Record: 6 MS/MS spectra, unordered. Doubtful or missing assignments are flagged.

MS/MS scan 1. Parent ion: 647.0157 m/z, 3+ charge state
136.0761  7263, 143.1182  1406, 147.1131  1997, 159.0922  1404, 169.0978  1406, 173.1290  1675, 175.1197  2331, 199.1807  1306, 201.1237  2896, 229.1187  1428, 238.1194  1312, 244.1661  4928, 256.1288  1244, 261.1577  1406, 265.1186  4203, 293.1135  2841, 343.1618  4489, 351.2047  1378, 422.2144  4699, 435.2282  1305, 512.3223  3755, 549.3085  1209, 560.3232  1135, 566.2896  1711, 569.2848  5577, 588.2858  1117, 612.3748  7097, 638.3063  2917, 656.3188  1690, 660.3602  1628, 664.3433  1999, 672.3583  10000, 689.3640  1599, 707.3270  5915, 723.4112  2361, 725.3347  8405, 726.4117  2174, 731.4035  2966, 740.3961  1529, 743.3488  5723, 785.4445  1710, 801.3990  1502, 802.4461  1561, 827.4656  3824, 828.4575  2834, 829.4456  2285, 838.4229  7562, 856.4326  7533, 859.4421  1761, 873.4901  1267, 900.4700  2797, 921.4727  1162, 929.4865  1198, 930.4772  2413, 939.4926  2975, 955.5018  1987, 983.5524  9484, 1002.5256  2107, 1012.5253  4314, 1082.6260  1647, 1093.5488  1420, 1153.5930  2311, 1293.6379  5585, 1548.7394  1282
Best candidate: HGQVFSSLVGVTNPASLPK isolated at M+1
Est. probability: 99%
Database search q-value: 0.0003 | Source protein: Uncharacterized protein (SMACR_01372, A0A8S8ZR25) | Species: Sordaria macrospora | Measured neutral mass: 1938.025 Da (M+1 peak) | Order not shown by the fragments: H1-V4, P14-L17
Explained peaks:
136.0761  7263 = n/a, 143.1182  1406 = n/a, 147.1131  1997 = y1, 159.0922  1404 = n/a, 169.0978  1406 = PA internal, 173.1290  1675 = SL-CO internal, 175.1197  2331 = n/a, 199.1807  1306 = n/a, 201.1237  2896 = SL internal, 229.1187  1428 = n/a, 238.1194  1312 = PAS-H2O internal, 244.1661  4928 = y2, 256.1288  1244 = PAS internal, 261.1577  1406 = n/a, 265.1186  4203 = n/a, 293.1135  2841 = n/a, 343.1618  4489 = n/a, 351.2047  1378 = n/a, 422.2144  4699 = b4, 435.2282  1305 = FSSL internal, 512.3223  3755 = n/a, 549.3085  1209 = n/a, 560.3232  1135 = n/a, 566.2896  1711 = n/a, 569.2848  5577 = b5, 588.2858  1117 = n/a, 612.3748  7097 = y6, 638.3063  2917 = b6-H2O, 656.3188  1690 = b6, 660.3602  1628 = n/a, 664.3433  1999 = n/a, 672.3583  10000 = n/a, 689.3640  1599 = n/a, 707.3270  5915 = n/a, 723.4112  2361 = n/a, 725.3347  8405 = b7-H2O, 726.4117  2174 = y7, 731.4035  2966 = n/a, 740.3961  1529 = n/a, 743.3488  5723 = b7, 785.4445  1710 = n/a, 801.3990  1502 = n/a, 802.4461  1561 = n/a, 827.4656  3824 = y8, 828.4575  2834 = n/a, 829.4456  2285 = n/a, 838.4229  7562 = b8-H2O, 856.4326  7533 = b8, 859.4421  1761 = n/a, 873.4901  1267 = n/a, 900.4700  2797 = n/a, 921.4727  1162 = n/a, 929.4865  1198 = n/a, 930.4772  2413 = n/a, 939.4926  2975 = n/a, 955.5018  1987 = b9, 983.5524  9484 = y10, 1002.5256  2107 = n/a, 1012.5253  4314 = b10, 1082.6260  1647 = y11, 1093.5488  1420 = n/a, 1153.5930  2311 = n/a, 1293.6379  5585 = n/a, 1548.7394  1282 = n/a

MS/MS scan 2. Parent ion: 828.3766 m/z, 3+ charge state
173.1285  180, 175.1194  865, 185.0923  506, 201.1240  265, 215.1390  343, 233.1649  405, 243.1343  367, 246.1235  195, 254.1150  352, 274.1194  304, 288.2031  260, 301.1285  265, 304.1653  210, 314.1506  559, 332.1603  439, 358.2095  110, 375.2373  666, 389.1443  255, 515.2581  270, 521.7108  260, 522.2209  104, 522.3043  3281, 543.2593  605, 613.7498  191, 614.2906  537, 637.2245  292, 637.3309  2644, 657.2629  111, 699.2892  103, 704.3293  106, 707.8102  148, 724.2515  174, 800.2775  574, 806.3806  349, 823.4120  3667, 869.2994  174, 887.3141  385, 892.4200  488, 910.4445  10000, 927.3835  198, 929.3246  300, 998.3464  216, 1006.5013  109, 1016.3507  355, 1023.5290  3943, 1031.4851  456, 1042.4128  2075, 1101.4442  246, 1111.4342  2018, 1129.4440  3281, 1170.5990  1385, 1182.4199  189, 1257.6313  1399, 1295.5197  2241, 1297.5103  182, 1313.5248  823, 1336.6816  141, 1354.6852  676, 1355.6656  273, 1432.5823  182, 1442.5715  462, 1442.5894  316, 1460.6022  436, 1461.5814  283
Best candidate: IEYHAD(-18.01)DTDSPSFLSWDFSLR
Est. probability: 30%
Other contenders: IEYHADD(-18.01)TDSPSFLSWDFSLR 30%; IEYHADDTD(-18.01)SPSFLSWDFSLR 20%; IEYHADDT(-18.01)DSPSFLSWDFSLR 10%
Source protein: Biotin carboxylase (SMACR_09567, A0A8S8ZG96) | Species: Sordaria macrospora | Measured neutral mass: 2482.108 Da
Explained peaks (first sequence):
173.1285  180 = LS-CO internal, 175.1194  865 = y1, 185.0923  506 = SP internal, 201.1240  265 = LS internal, 215.1390  343 = a2, 233.1649  405 = n/a, 243.1343  367 = b2, 246.1235  195 = SW-CO internal, 254.1150  352 = n/a, 274.1194  304 = SW internal, 288.2031  260 = y2, 301.1285  265 = YH internal, 304.1653  210 = n/a, 314.1506  559 = PSF-H2O internal, 332.1603  439 = PSF internal, 358.2095  110 = y3-NH3, 375.2373  666 = y3, 389.1443  255 = SWD internal, 515.2581  270 = n/a, 521.7108  260 = b9(2+), 522.2209  104 = n/a, 522.3043  3281 = y4, 543.2593  605 = b4, 613.7498  191 = b11(2+), 614.2906  537 = b5, 637.2245  292 = n/a, 637.3309  2644 = y5, 657.2629  111 = b12(2+), 699.2892  103 = n/a, 704.3293  106 = n/a, 707.8102  148 = n/a, 724.2515  174 = n/a, 800.2775  574 = n/a, 806.3806  349 = y6-NH3, 823.4120  3667 = y6, 869.2994  174 = n/a, 887.3141  385 = n/a, 892.4200  488 = n/a, 910.4445  10000 = y7, 927.3835  198 = b8, 929.3246  300 = n/a, 998.3464  216 = n/a, 1006.5013  109 = y8-NH3, 1016.3507  355 = n/a, 1023.5290  3943 = y8, 1031.4851  456 = n/a, 1042.4128  2075 = b9, 1101.4442  246 = a10, 1111.4342  2018 = b10-H2O, 1129.4440  3281 = b10, 1170.5990  1385 = y9, 1182.4199  189 = n/a, 1257.6313  1399 = y10, 1295.5197  2241 = b12-H2O, 1297.5103  182 = n/a, 1313.5248  823 = b12, 1336.6816  141 = y11-H2O, 1354.6852  676 = y11, 1355.6656  273 = n/a, 1432.5823  182 = n/a, 1442.5715  462 = n/a, 1442.5894  316 = b13-H2O, 1460.6022  436 = b13, 1461.5814  283 = n/a

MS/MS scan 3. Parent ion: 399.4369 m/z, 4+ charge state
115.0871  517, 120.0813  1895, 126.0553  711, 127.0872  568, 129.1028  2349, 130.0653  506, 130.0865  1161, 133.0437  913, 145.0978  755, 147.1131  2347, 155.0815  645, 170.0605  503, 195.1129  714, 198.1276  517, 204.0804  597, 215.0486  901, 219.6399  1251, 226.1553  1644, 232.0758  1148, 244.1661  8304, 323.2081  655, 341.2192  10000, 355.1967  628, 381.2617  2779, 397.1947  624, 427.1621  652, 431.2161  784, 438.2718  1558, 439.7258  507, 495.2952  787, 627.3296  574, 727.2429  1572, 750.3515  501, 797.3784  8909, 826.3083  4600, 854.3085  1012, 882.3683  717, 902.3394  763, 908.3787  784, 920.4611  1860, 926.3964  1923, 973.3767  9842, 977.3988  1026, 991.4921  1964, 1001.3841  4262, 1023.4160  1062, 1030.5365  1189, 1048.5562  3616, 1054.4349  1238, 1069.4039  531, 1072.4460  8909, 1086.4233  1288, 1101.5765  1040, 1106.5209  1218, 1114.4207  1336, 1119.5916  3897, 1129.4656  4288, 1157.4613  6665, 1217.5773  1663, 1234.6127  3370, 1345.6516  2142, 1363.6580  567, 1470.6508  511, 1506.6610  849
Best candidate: unassigned
Measured neutral mass: 1593.718 Da

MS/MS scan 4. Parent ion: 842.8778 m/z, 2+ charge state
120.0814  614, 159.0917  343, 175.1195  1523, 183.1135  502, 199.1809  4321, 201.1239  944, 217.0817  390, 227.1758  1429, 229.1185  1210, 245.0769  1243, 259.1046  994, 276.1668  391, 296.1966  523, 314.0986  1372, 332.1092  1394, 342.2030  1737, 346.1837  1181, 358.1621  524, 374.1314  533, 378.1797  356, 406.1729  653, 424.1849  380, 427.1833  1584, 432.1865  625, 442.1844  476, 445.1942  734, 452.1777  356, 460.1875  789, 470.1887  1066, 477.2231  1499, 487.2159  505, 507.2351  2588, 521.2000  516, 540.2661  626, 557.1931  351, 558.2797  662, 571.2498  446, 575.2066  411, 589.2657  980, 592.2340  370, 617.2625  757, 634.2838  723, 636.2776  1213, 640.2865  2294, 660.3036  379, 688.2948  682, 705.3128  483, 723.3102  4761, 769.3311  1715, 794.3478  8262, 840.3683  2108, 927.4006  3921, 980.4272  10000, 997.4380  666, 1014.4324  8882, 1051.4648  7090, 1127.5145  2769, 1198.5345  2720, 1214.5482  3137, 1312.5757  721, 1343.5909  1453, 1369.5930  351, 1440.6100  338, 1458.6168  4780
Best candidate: LDSGNFAWASEGC(+71.04)TR
Est. probability: 75%
Measured neutral mass: 1683.741 Da
Explained peaks:
120.0814  614 = imm(F), 159.0917  343 = imm(W), 175.1195  1523 = y1, 183.1135  502 = n/a, 199.1809  4321 = n/a, 201.1239  944 = a2, 217.0817  390 = SE internal, 227.1758  1429 = n/a, 229.1185  1210 = b2, 245.0769  1243 = n/a, 259.1046  994 = SGN internal, 276.1668  391 = y2, 296.1966  523 = n/a, 314.0986  1372 = n/a, 332.1092  1394 = n/a, 342.2030  1737 = n/a, 346.1837  1181 = n/a, 358.1621  524 = n/a, 374.1314  533 = DSGN internal, 378.1797  356 = n/a, 406.1729  653 = SGNF internal, 424.1849  380 = n/a, 427.1833  1584 = n/a, 432.1865  625 = n/a, 442.1844  476 = n/a, 445.1942  734 = n/a, 452.1777  356 = n/a, 460.1875  789 = n/a, 470.1887  1066 = b5-NH3, 477.2231  1499 = n/a, 487.2159  505 = b5, 507.2351  2588 = y4, 521.2000  516 = n/a, 540.2661  626 = n/a, 557.1931  351 = n/a, 558.2797  662 = n/a, 571.2498  446 = n/a, 575.2066  411 = n/a, 589.2657  980 = n/a, 592.2340  370 = n/a, 617.2625  757 = b6-NH3, 634.2838  723 = b6, 636.2776  1213 = y5, 640.2865  2294 = n/a, 660.3036  379 = n/a, 688.2948  682 = b7-NH3, 705.3128  483 = n/a, 723.3102  4761 = y6, 769.3311  1715 = n/a, 794.3478  8262 = y7, 840.3683  2108 = n/a, 927.4006  3921 = n/a, 980.4272  10000 = y8, 997.4380  666 = n/a, 1014.4324  8882 = n/a, 1051.4648  7090 = y9, 1127.5145  2769 = n/a, 1198.5345  2720 = y10, 1214.5482  3137 = n/a, 1312.5757  721 = y11, 1343.5909  1453 = n/a, 1369.5930  351 = y12, 1440.6100  338 = n/a, 1458.6168  4780 = n/a

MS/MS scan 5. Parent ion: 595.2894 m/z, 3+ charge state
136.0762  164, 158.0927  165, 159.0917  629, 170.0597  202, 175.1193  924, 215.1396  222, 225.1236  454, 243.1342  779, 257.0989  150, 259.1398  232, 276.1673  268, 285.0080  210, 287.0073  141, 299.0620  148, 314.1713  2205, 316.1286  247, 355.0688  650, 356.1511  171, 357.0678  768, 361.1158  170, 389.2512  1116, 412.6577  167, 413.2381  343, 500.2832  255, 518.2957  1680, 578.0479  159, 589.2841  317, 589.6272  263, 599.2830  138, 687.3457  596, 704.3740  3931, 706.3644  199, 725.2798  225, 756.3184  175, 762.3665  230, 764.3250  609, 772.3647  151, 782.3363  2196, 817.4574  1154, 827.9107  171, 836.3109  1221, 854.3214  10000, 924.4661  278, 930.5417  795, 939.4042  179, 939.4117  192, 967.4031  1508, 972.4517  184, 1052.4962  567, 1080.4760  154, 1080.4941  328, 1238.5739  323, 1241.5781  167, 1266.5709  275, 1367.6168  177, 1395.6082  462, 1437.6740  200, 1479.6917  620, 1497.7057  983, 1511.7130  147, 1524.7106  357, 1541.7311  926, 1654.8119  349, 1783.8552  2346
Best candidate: SLSNVS(+79.97)ADLIWEITR
Est. probability: 70%
Other contenders: S(+79.97)LSNVSADLIWEITR 15%; SLS(+79.97)NVSADLIWEITR 15%
Source protein: Ribosomal eL28/Mak16 domain-containing protein (SMACR_07107, A0A8S8ZJB6) | Species: Sordaria macrospora | Measured neutral mass: 1782.846 Da
Explained peaks (first sequence):
136.0762  164 = n/a, 158.0927  165 = y1-NH3, 159.0917  629 = imm(W), 170.0597  202 = n/a, 175.1193  924 = y1, 215.1396  222 = IT internal, 225.1236  454 = EI-H2O internal, 243.1342  779 = EI internal, 257.0989  150 = n/a, 259.1398  232 = y2-NH3, 276.1673  268 = y2, 285.0080  210 = n/a, 287.0073  141 = n/a, 299.0620  148 = n/a, 314.1713  2205 = n/a, 316.1286  247 = WE internal, 355.0688  650 = n/a, 356.1511  171 = n/a, 357.0678  768 = n/a, 361.1158  170 = n/a, 389.2512  1116 = y3, 412.6577  167 = n/a, 413.2381  343 = ADLI internal, 500.2832  255 = y4-H2O, 518.2957  1680 = y4, 578.0479  159 = n/a, 589.2841  317 = prec-H2O(3+), 589.6272  263 = prec-NH3(3+), 599.2830  138 = n/a, 687.3457  596 = y5-NH3, 704.3740  3931 = y5, 706.3644  199 = n/a, 725.2798  225 = n/a, 756.3184  175 = n/a, 762.3665  230 = n/a, 764.3250  609 = n/a, 772.3647  151 = n/a, 782.3363  2196 = n/a, 817.4574  1154 = y6, 827.9107  171 = n/a, 836.3109  1221 = b8-H2O, 854.3214  10000 = b8, 924.4661  278 = n/a, 930.5417  795 = y7, 939.4042  179 = n/a, 939.4117  192 = n/a, 967.4031  1508 = b9, 972.4517  184 = n/a, 1052.4962  567 = a10, 1080.4760  154 = n/a, 1080.4941  328 = b10, 1238.5739  323 = n/a, 1241.5781  167 = n/a, 1266.5709  275 = b11, 1367.6168  177 = a12, 1395.6082  462 = b12, 1437.6740  200 = n/a, 1479.6917  620 = y12-NH3, 1497.7057  983 = n/a, 1511.7130  147 = n/a, 1524.7106  357 = n/a, 1541.7311  926 = n/a, 1654.8119  349 = n/a, 1783.8552  2346 = prec

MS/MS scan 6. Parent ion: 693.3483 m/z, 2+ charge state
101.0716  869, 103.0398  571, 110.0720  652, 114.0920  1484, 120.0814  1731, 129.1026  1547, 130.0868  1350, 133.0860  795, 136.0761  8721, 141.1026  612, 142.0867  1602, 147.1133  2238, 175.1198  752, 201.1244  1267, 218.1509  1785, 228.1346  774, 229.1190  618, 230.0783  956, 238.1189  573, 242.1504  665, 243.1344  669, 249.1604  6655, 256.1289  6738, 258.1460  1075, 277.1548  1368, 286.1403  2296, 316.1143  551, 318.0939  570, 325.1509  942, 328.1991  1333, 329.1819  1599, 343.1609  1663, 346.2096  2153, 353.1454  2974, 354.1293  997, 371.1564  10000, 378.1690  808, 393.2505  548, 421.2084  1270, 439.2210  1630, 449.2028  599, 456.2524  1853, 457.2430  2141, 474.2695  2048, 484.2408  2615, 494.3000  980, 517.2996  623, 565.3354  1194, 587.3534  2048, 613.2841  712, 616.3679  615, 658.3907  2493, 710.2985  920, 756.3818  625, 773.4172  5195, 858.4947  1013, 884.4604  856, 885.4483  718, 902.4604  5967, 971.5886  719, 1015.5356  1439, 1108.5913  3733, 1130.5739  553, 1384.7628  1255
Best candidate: (+27.99)-LNDLEDALQQAK
Est. probability: 85%
Mass error: -1.0 ppm | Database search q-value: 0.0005 | Source protein: Keratin, type II cytoskeletal 1 (KRT1, P04264) | Species: Homo sapiens | Measured neutral mass: 1384.682 Da | Order not shown by the fragments: none
Explained peaks:
101.0716  869 = imm(Q), 103.0398  571 = n/a, 110.0720  652 = n/a, 114.0920  1484 = a1, 120.0814  1731 = n/a, 129.1026  1547 = y1-H2O, 130.0868  1350 = y1-NH3, 133.0860  795 = n/a, 136.0761  8721 = n/a, 141.1026  612 = n/a, 142.0867  1602 = b1, 147.1133  2238 = y1, 175.1198  752 = n/a, 201.1244  1267 = y2-NH3, 218.1509  1785 = y2, 228.1346  774 = a2, 229.1190  618 = DL internal, 230.0783  956 = ND internal, 238.1189  573 = b2-H2O, 242.1504  665 = LQ internal, 243.1344  669 = LE internal, 249.1604  6655 = n/a, 256.1289  6738 = b2, 258.1460  1075 = n/a, 277.1548  1368 = n/a, 286.1403  2296 = n/a, 316.1143  551 = EDA internal, 318.0939  570 = n/a, 325.1509  942 = n/a, 328.1991  1333 = y3-H2O, 329.1819  1599 = y3-NH3, 343.1609  1663 = a3, 346.2096  2153 = y3, 353.1454  2974 = b3-H2O, 354.1293  997 = b3-NH3, 371.1564  10000 = b3, 378.1690  808 = n/a, 393.2505  548 = n/a, 421.2084  1270 = n/a, 439.2210  1630 = n/a, 449.2028  599 = n/a, 456.2524  1853 = n/a, 457.2430  2141 = y4-NH3, 474.2695  2048 = y4, 484.2408  2615 = b4, 494.3000  980 = n/a, 517.2996  623 = n/a, 565.3354  1194 = n/a, 587.3534  2048 = y5, 613.2841  712 = b5, 616.3679  615 = n/a, 658.3907  2493 = y6, 710.2985  920 = b6-H2O, 756.3818  625 = n/a, 773.4172  5195 = y7, 858.4947  1013 = n/a, 884.4604  856 = n/a, 885.4483  718 = n/a, 902.4604  5967 = y8, 971.5886  719 = n/a, 1015.5356  1439 = y9, 1108.5913  3733 = n/a, 1130.5739  553 = y10, 1384.7628  1255 = n/a

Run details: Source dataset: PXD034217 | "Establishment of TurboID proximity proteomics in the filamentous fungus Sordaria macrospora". The sample under study is from Sordaria macrospora. Mycelium ground in liquid nitrogen, lysed, SDS-denatured; biotinylated proteins enriched on Strep-Tactin Sepharose, short SDS-PAGE, in-gel trypsin digest, C18 StageTips; nanoLC C18 50 cm, Q Exactive HF, HCD, label-free quantification (MaxQuant). Digestion protease: trypsin. The mass spectrometer used for acquisition was Q Exactive HF. Fragments with a clear isotope pattern were recalculated as singly charged ions.